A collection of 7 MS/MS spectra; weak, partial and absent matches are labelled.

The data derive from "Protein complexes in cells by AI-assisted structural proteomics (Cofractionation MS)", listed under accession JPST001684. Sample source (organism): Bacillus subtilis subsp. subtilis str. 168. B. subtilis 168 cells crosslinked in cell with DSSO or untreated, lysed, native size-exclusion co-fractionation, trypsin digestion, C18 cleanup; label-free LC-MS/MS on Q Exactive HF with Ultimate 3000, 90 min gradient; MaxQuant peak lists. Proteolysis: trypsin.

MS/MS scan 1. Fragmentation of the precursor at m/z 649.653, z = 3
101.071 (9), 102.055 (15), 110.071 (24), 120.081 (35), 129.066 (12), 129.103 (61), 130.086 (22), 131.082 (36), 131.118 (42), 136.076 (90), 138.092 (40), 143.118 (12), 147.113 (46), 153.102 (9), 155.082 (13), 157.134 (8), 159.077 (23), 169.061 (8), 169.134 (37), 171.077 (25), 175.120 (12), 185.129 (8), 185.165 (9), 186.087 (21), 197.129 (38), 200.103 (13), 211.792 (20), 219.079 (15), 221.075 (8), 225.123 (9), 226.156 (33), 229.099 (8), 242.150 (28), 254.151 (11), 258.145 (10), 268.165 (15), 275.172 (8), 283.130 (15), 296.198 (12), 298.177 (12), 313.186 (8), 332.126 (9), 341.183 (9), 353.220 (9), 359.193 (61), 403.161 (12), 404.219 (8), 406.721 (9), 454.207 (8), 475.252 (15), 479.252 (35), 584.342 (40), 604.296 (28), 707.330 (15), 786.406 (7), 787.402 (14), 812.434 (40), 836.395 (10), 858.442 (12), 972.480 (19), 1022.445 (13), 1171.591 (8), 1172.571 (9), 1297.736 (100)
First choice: LQALEQAEDLPMPKPDK + an aluminium ion in place of three protons (+23.958 Da) (site open)
Conf.: good, 90%
What each peak is: 101.071 [immonium Q]; 102.055 [immonium E]; 129.103 [y1-H2O]; 130.086 [y1-NH3]; 147.113 [y1]; 225.123 [b2-NH3]; 242.150 [b2]; 313.186 [b3]; 341.183 [y3-H2O]; 359.193 [y3]; 406.721 [y7²⁺]; 584.342 [y5]; 707.330 [b6]; 812.434 [y7]; 1022.445 [b9]

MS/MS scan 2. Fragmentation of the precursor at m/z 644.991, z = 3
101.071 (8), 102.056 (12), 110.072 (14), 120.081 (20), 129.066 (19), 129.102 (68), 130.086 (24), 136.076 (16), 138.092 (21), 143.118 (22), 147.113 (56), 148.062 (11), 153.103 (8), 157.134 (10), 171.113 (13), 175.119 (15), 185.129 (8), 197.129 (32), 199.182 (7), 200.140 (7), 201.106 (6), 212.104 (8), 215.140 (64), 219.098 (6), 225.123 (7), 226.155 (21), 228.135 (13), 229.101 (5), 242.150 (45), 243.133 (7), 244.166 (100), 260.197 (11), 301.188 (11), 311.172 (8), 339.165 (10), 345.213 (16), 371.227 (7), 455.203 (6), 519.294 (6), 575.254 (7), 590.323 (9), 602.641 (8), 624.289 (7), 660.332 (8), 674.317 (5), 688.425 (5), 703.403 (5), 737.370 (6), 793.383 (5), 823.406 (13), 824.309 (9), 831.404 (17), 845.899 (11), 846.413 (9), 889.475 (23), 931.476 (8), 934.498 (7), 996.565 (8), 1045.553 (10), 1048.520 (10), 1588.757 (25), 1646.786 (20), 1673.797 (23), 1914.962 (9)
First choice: AGLAEESQIPNVVLETPK with a calcium ion in place of two protons (+37.947 Da); the site is not settled
Conf.: tentative, 40%
What each peak is: 101.071 [a2]; 102.056 [immonium E]; 129.066 [b2]; 129.102 [y1-H2O]; 130.086 [y1-NH3]; 147.113 [y1]; 226.155 [y2-H2O]; 242.150 [b3]; 244.166 [y2]; 311.172 [int. PNV]; 345.213 [y3]; 824.309 [b8]; 846.413 [y15²⁺]; 996.565 [y9]; 1588.757 [b15]; 1673.797 [y15-H2O]

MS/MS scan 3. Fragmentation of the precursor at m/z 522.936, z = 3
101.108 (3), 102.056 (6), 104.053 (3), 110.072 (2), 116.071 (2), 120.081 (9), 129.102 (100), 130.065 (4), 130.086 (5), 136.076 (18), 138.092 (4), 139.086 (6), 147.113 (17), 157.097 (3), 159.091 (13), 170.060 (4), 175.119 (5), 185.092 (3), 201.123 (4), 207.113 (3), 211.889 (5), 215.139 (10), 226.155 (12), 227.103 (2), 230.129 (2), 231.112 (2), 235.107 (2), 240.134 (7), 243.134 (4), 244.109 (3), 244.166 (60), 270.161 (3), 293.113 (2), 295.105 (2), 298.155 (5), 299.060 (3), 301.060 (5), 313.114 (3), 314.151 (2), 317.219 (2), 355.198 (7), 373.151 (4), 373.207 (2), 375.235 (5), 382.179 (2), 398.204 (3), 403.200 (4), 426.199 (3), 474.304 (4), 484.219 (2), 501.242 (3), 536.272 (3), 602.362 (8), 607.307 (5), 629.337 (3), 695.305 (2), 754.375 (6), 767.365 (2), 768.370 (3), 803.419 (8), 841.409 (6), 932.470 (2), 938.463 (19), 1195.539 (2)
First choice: KWGEKPSFAYEPK
Conf.: firm, 99%
Mods: none
Calculated mass: 1565.7878 Da
What each peak is: 101.108 [a1]; 102.056 [immonium E]; 120.081 [immonium F]; 129.102 [y1-H2O]; 130.086 [y1-NH3]; 136.076 [immonium Y]; 147.113 [y1]; 157.097 [int. PS-CO]; 159.091 [immonium W]; 185.092 [int. PS]; 207.113 [int. SF-CO]; 226.155 [y2-H2O]; 227.103 [int. EP]; 235.107 [int. SF]; 244.109 [int. WG]; 244.166 [y2]; 293.113 [int. YE]; 298.155 [b2-NH3]; 355.198 [y3-H2O]; 373.151 [int. WGE]; 373.207 [y3]; 403.200 [int. PSFA]; 484.219 [b4-NH3]; 501.242 [b4]; 536.272 [y4]; 607.307 [y5]; 629.337 [b5]; 695.305 [int. PSFAYE]; 754.375 [y6]; 841.409 [y7]; 938.463 [y8]

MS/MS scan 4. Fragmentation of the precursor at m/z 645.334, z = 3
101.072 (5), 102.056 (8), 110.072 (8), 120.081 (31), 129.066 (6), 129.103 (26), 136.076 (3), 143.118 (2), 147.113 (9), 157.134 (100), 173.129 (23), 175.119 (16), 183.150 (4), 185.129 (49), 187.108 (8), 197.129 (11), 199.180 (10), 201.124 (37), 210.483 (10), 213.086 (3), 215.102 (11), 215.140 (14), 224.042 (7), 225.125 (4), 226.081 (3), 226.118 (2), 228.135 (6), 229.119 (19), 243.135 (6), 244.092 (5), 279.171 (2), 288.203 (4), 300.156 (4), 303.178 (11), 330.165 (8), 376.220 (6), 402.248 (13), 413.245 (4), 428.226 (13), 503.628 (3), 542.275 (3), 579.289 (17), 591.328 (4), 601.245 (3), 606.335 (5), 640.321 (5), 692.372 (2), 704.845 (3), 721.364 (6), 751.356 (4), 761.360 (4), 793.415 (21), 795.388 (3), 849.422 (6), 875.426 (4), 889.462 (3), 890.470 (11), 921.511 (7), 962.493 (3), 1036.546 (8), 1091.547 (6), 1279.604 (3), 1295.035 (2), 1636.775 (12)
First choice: LALLPDQPGC[+71.0371]YLM[+15.9949]KD[+14.0157]R
Conf.: speculative, 35%
What each peak is: 101.072 [immonium Q]; 136.076 [immonium Y]; 157.134 [a2]; 175.119 [y1]; 185.129 [b2]; 428.226 [y6²⁺]; 579.289 [y4]; 692.372 [y5]; 875.426 [y14²⁺]; 1636.775 [y13]

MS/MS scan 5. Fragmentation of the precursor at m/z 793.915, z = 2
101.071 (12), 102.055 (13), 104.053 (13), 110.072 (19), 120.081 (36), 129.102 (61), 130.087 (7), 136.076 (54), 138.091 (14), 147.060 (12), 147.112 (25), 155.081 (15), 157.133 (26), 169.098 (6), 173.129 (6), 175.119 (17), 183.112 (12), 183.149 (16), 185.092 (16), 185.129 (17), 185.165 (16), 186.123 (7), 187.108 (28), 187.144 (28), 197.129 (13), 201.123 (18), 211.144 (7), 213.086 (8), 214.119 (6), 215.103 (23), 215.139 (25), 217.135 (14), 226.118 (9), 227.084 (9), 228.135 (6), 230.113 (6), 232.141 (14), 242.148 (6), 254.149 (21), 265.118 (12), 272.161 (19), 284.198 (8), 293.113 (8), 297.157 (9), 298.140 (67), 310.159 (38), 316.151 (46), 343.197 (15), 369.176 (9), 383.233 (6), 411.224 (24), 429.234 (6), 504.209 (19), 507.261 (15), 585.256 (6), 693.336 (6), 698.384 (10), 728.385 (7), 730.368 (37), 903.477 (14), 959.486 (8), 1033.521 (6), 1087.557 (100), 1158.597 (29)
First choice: N[Deamidated]VTIAPSPLWMQTK
Conf.: firm, 99%
Mods: deamidation on N1
Calculated mass: 1585.8174 Da
What each peak is: 101.071 [immonium Q]; 104.053 [immonium M]; 129.102 [y1-H2O]; 130.087 [y1-NH3]; 147.112 [y1]; 187.108 [a2]; 215.103 [b2]; 298.140 [b3-H2O]; 316.151 [b3]; 411.224 [b4-H2O]; 429.234 [b4]; 507.261 [y4]; 693.336 [y5]; 903.477 [y7]; 1087.557 [y9]; 1158.597 [y10]

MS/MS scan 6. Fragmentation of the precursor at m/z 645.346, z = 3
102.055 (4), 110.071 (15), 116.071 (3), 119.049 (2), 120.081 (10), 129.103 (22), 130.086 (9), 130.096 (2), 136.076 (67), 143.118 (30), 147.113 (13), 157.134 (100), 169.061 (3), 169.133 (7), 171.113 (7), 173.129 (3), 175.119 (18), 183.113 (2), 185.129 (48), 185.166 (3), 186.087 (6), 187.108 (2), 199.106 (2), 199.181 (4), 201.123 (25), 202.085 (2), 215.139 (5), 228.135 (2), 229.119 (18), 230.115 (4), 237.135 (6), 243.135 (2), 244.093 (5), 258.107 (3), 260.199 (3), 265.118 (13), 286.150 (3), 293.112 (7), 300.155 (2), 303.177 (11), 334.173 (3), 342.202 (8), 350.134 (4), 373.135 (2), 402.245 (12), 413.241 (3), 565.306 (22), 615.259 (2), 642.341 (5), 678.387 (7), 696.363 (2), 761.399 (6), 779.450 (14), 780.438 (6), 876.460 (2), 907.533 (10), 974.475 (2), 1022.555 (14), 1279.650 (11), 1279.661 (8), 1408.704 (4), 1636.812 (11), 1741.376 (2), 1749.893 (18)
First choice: ALIDIENE[Methyl]DKTLYVQR
Conf.: fair, 80%
What each peak is: 102.055 [immonium E]; 136.076 [immonium Y]; 157.134 [a2]; 175.119 [y1]; 185.129 [b2]; 201.123 [int. ID-CO]; 215.139 [int. TL]; 228.135 [int. VQ]; 229.119 [int. ID]; 230.115 [int. NE[Methyl]-CO]; 243.135 [int. IE]; 244.093 [int. EN]; 258.107 [int. NE[Methyl]]; 286.150 [y2-NH3]; 303.177 [y2]; 342.202 [int. LID]; 373.135 [int. NE[Methyl]D]; 402.245 [y3]; 413.241 [b4]; 565.306 [y4]; 678.387 [y5]; 761.399 [y12²⁺]; 779.450 [y6]; 907.533 [y7]; 1022.555 [y8]; 1279.661 [y10]; 1408.704 [y11]; 1636.812 [y13]; 1749.893 [y14]

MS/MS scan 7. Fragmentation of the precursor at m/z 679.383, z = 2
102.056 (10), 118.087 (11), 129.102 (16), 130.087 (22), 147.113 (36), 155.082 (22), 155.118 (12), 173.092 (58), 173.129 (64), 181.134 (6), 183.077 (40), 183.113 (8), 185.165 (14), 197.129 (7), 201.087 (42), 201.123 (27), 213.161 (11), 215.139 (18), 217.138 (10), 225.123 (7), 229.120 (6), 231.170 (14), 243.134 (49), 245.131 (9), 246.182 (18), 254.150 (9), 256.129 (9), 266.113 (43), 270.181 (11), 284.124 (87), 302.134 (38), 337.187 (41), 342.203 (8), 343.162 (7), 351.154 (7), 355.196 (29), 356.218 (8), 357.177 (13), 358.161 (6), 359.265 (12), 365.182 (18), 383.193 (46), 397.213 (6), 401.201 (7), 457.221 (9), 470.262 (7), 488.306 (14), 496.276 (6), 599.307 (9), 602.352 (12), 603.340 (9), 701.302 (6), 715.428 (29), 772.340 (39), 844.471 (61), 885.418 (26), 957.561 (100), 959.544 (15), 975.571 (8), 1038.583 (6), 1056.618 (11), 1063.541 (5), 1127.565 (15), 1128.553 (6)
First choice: no confident match